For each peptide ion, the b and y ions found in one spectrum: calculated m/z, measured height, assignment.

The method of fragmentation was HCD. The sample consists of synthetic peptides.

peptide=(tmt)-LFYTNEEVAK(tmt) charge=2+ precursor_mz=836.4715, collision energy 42
mass_to_charge 343.254 relInt 1000 label b1 | mass_to_charge 376.276 relInt 470 label y1 | mass_to_charge 447.313 relInt 430 label y2 |
mass_to_charge 490.323 relInt 610 label b2 | mass_to_charge 546.381 relInt 190 label y3 | mass_to_charge 653.386 relInt 200 label b3 |
mass_to_charge 675.424 relInt 110 label y4 | mass_to_charge 754.434 relInt 110 label b4 | mass_to_charge 804.466 relInt 50 label y5 |
mass_to_charge 868.477 relInt 90 label b5 | mass_to_charge 918.509 relInt 40 label y6 | mass_to_charge 997.519 relInt 110 label b6 |
mass_to_charge 1019.557 relInt 50 label y7 | mass_to_charge 1126.562 relInt 110 label b7 | mass_to_charge 1182.620 relInt 30 label y8 |
mass_to_charge 1225.630 relInt 20 label b8 | mass_to_charge 1296.667 relInt 10 label b9 | mass_to_charge 1329.689 relInt 20 label y9

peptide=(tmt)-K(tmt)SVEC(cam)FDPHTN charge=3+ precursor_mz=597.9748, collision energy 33
mass_to_charge 234.108 relInt 30 label y2 | mass_to_charge 294.218 relInt 10 label b1++ | mass_to_charge 337.734 relInt 10 label b2++ |
mass_to_charge 371.167 relInt 30 label y3 | mass_to_charge 387.268 relInt 20 label b3++ | mass_to_charge 451.789 relInt 50 label b4++ |
mass_to_charge 468.220 relInt 140 label y4 | mass_to_charge 531.805 relInt 60 label b5++ | mass_to_charge 605.339 relInt 30 label b6++ |
mass_to_charge 662.852 relInt 1000 label b7++ | mass_to_charge 711.379 relInt 40 label b8++

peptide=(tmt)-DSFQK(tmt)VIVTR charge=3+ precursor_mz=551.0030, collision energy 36
mass_to_charge 175.119 relInt 830 label y1 | mass_to_charge 276.167 relInt 80 label y2 | mass_to_charge 345.197 relInt 300 label b1 |
mass_to_charge 375.235 relInt 80 label y3 | mass_to_charge 432.229 relInt 120 label b2 | mass_to_charge 472.826 relInt 60 label y6++ |
mass_to_charge 488.319 relInt 140 label y4 | mass_to_charge 532.811 relInt 790 label b5++ | mass_to_charge 536.856 relInt 80 label y7++ |
mass_to_charge 579.298 relInt 130 label b3 | mass_to_charge 582.345 relInt 980 label b6++ | mass_to_charge 587.388 relInt 110 label y5 |
mass_to_charge 610.390 relInt 100 label y8++ | mass_to_charge 638.887 relInt 1000 label b7++ | mass_to_charge 653.906 relInt 720 label y9++ |
mass_to_charge 688.421 relInt 540 label b8++ | mass_to_charge 707.356 relInt 80 label b4 | mass_to_charge 738.945 relInt 450 label b9++ |
mass_to_charge 944.645 relInt 30 label y6

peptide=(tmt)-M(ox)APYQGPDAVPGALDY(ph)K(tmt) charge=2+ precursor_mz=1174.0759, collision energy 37
mass_to_charge 376.276 relInt 220 label y1 | mass_to_charge 377.206 relInt 240 label b1 | mass_to_charge 448.243 relInt 180 label b2 |
mass_to_charge 619.305 relInt 460 label y2 | mass_to_charge 708.359 relInt 50 label b4 | mass_to_charge 734.332 relInt 150 label y3 |
mass_to_charge 836.417 relInt 90 label b5 | mass_to_charge 847.416 relInt 110 label y4 | mass_to_charge 893.439 relInt 40 label b6 |
mass_to_charge 918.453 relInt 70 label y5 | mass_to_charge 975.475 relInt 90 label y6 | mass_to_charge 1072.528 relInt 1000 label y7 |
mass_to_charge 1105.519 relInt 70 label b8 | mass_to_charge 1171.596 relInt 50 label y8 | mass_to_charge 1176.556 relInt 60 label b9 |
mass_to_charge 1242.633 relInt 100 label y9 | mass_to_charge 1275.624 relInt 70 label b10 | mass_to_charge 1357.660 relInt 10 label y10 |
mass_to_charge 1454.713 relInt 30 label y11 | mass_to_charge 1511.734 relInt 50 label y12 | mass_to_charge 1899.909 relInt 20 label y15

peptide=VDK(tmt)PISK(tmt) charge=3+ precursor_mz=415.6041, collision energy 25
mass_to_charge 215.103 relInt 80 label b2 | mass_to_charge 232.158 relInt 10 label y2++ | mass_to_charge 286.684 relInt 80 label b3++ |
mass_to_charge 335.210 relInt 50 label b4++ | mass_to_charge 337.226 relInt 550 label y4++ | mass_to_charge 376.276 relInt 120 label y1 |
mass_to_charge 391.752 relInt 70 label b5++ | mass_to_charge 463.308 relInt 1000 label y2 | mass_to_charge 515.855 relInt 170 label y5++ |
mass_to_charge 572.361 relInt 520 label b3 | mass_to_charge 573.368 relInt 230 label y6++ | mass_to_charge 576.392 relInt 250 label y3 |
mass_to_charge 673.445 relInt 170 label y4

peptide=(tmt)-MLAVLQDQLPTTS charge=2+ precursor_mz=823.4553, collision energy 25
mass_to_charge 207.098 relInt 70 label y2 | mass_to_charge 308.145 relInt 20 label y3 | mass_to_charge 405.198 relInt 1000 label y4 |
mass_to_charge 474.295 relInt 20 label b2 | mass_to_charge 518.282 relInt 70 label y5 | mass_to_charge 545.332 relInt 40 label b3 |
mass_to_charge 644.400 relInt 190 label b4 | mass_to_charge 757.484 relInt 140 label b5 | mass_to_charge 885.543 relInt 90 label b6 |
mass_to_charge 1000.570 relInt 60 label b7 | mass_to_charge 1128.628 relInt 200 label b8 | mass_to_charge 1241.713 relInt 630 label b9

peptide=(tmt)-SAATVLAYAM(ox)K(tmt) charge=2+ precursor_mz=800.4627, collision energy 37
mass_to_charge 317.202 relInt 400 label b1 | mass_to_charge 376.276 relInt 510 label y1 | mass_to_charge 388.239 relInt 490 label b2 |
mass_to_charge 459.276 relInt 390 label b3 | mass_to_charge 523.311 relInt 80 label y2 | mass_to_charge 560.324 relInt 910 label b4 |
mass_to_charge 594.348 relInt 130 label y3 | mass_to_charge 659.393 relInt 1000 label b5 | mass_to_charge 757.412 relInt 120 label y4 |
mass_to_charge 772.477 relInt 880 label b6 | mass_to_charge 828.449 relInt 120 label y5 | mass_to_charge 843.514 relInt 940 label b7 |
mass_to_charge 941.533 relInt 100 label y6 | mass_to_charge 1006.577 relInt 380 label b8 | mass_to_charge 1040.601 relInt 30 label y7 |
mass_to_charge 1077.614 relInt 440 label b9 | mass_to_charge 1141.649 relInt 40 label y8 | mass_to_charge 1212.686 relInt 30 label y9 |
mass_to_charge 1224.650 relInt 20 label b10 | mass_to_charge 1283.723 relInt 20 label y10

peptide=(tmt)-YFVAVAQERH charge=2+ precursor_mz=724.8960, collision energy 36
mass_to_charge 156.077 relInt 710 label y1 | mass_to_charge 312.178 relInt 320 label y2 | mass_to_charge 393.234 relInt 1000 label b1 |
mass_to_charge 441.220 relInt 60 label y3 | mass_to_charge 540.302 relInt 810 label b2 | mass_to_charge 569.279 relInt 40 label y4 |
mass_to_charge 639.370 relInt 610 label b3 | mass_to_charge 647.361 relInt 380 label b9++ | mass_to_charge 710.407 relInt 920 label b4 |
mass_to_charge 739.385 relInt 100 label y6 | mass_to_charge 809.476 relInt 640 label b5 | mass_to_charge 880.513 relInt 400 label b6 |
mass_to_charge 909.490 relInt 210 label y8 | mass_to_charge 1008.572 relInt 130 label b7 | mass_to_charge 1056.558 relInt 350 label y9 |
mass_to_charge 1137.614 relInt 170 label b8

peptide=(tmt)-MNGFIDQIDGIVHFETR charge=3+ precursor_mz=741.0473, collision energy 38
mass_to_charge 175.119 relInt 150 label y1 | mass_to_charge 276.167 relInt 510 label y2 | mass_to_charge 345.172 relInt 270 label y5++ |
mass_to_charge 361.211 relInt 190 label b1 | mass_to_charge 394.706 relInt 60 label y6++ | mass_to_charge 405.209 relInt 130 label y3 |
mass_to_charge 475.254 relInt 140 label b2 | mass_to_charge 479.759 relInt 40 label y8++ | mass_to_charge 532.275 relInt 550 label b3 |
mass_to_charge 537.272 relInt 20 label y9++ | mass_to_charge 552.278 relInt 440 label y4 | mass_to_charge 679.344 relInt 1000 label b4 |
mass_to_charge 689.337 relInt 520 label y5 | mass_to_charge 788.405 relInt 470 label y6 | mass_to_charge 792.428 relInt 310 label b5 |
mass_to_charge 901.489 relInt 70 label y7 | mass_to_charge 907.455 relInt 630 label b6 | mass_to_charge 958.510 relInt 590 label y8 |
mass_to_charge 1035.513 relInt 270 label b7 | mass_to_charge 1073.537 relInt 590 label y9 | mass_to_charge 1148.597 relInt 20 label b8 |
mass_to_charge 1186.621 relInt 150 label y10 | mass_to_charge 1263.624 relInt 50 label b9 | mass_to_charge 1314.680 relInt 40 label y11 |
mass_to_charge 1320.646 relInt 90 label b10 | mass_to_charge 1429.707 relInt 50 label y12 | mass_to_charge 1433.730 relInt 20 label b11 |
mass_to_charge 1532.798 relInt 10 label b12

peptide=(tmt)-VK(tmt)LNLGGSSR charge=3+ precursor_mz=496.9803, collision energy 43
mass_to_charge 175.119 relInt 810 label y1 | mass_to_charge 262.151 relInt 100 label y2 | mass_to_charge 329.239 relInt 370 label b1 |
mass_to_charge 343.752 relInt 490 label b2++ | mass_to_charge 349.183 relInt 30 label y3 | mass_to_charge 400.294 relInt 240 label b3++ |
mass_to_charge 406.204 relInt 90 label y4 | mass_to_charge 457.315 relInt 1000 label b4++ | mass_to_charge 463.226 relInt 410 label y5 |
mass_to_charge 513.857 relInt 120 label b5++ | mass_to_charge 542.368 relInt 240 label b6++ | mass_to_charge 570.879 relInt 280 label b7++ |
mass_to_charge 576.310 relInt 190 label y6 | mass_to_charge 580.851 relInt 230 label y9++ | mass_to_charge 686.497 relInt 30 label b2 |
mass_to_charge 690.353 relInt 170 label y7 | mass_to_charge 803.437 relInt 160 label y8

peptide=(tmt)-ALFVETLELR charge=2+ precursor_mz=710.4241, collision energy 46
mass_to_charge 175.119 relInt 960 label y1 | mass_to_charge 288.203 relInt 820 label y2 | mass_to_charge 301.207 relInt 930 label b1 |
mass_to_charge 414.291 relInt 780 label b2 | mass_to_charge 417.246 relInt 60 label y3 | mass_to_charge 530.330 relInt 70 label y4 |
mass_to_charge 561.360 relInt 1000 label b3 | mass_to_charge 631.377 relInt 190 label y5 | mass_to_charge 660.428 relInt 490 label b4 |
mass_to_charge 760.420 relInt 60 label y6 | mass_to_charge 789.471 relInt 520 label b5 | mass_to_charge 859.488 relInt 70 label y7 |
mass_to_charge 890.518 relInt 200 label b6 | mass_to_charge 1003.603 relInt 10 label b7 | mass_to_charge 1006.557 relInt 80 label y8 |
mass_to_charge 1119.641 relInt 60 label y9 | mass_to_charge 1132.645 relInt 10 label b8

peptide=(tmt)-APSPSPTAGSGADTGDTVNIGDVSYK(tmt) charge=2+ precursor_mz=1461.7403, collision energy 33
mass_to_charge 301.207 relInt 830 label b1 | mass_to_charge 376.276 relInt 550 label y1 | mass_to_charge 398.260 relInt 90 label b2 |
mass_to_charge 485.292 relInt 530 label b3 | mass_to_charge 539.339 relInt 360 label y2 | mass_to_charge 626.371 relInt 600 label y3 |
mass_to_charge 669.377 relInt 550 label b5 | mass_to_charge 725.440 relInt 1000 label y4 | mass_to_charge 840.466 relInt 140 label y5 |
mass_to_charge 867.477 relInt 180 label b7 | mass_to_charge 897.488 relInt 850 label y6 | mass_to_charge 938.514 relInt 250 label b8 |
mass_to_charge 1010.572 relInt 270 label y7 | mass_to_charge 1082.568 relInt 200 label b10 | mass_to_charge 1124.615 relInt 400 label y8 |
mass_to_charge 1127.555 relInt 200 label y21++ | mass_to_charge 1139.589 relInt 100 label b11 | mass_to_charge 1210.627 relInt 160 label b12 |
mass_to_charge 1219.598 relInt 370 label y23++ | mass_to_charge 1223.683 relInt 100 label y9 | mass_to_charge 1311.640 relInt 660 label y25++ |
mass_to_charge 1324.731 relInt 560 label y10 | mass_to_charge 1325.653 relInt 500 label b13 | mass_to_charge 1426.701 relInt 100 label b14 |
mass_to_charge 1439.758 relInt 140 label y11 | mass_to_charge 1496.779 relInt 110 label y12 | mass_to_charge 1597.827 relInt 330 label y13 |
mass_to_charge 1598.750 relInt 290 label b16 | mass_to_charge 1712.854 relInt 70 label y14

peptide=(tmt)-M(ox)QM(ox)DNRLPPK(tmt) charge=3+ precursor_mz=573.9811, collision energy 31
mass_to_charge 285.694 relInt 44 label y3++ | mass_to_charge 376.276 relInt 44 label y1 | mass_to_charge 473.328 relInt 44 label y2 |
mass_to_charge 477.308 relInt 1000 label y6++ | mass_to_charge 519.239 relInt 44 label b6++ | mass_to_charge 570.381 relInt 147 label y3 |
mass_to_charge 575.781 relInt 15 label b7++ | mass_to_charge 672.369 relInt 15 label y9++ | mass_to_charge 683.465 relInt 59 label y4 |
mass_to_charge 767.327 relInt 147 label b4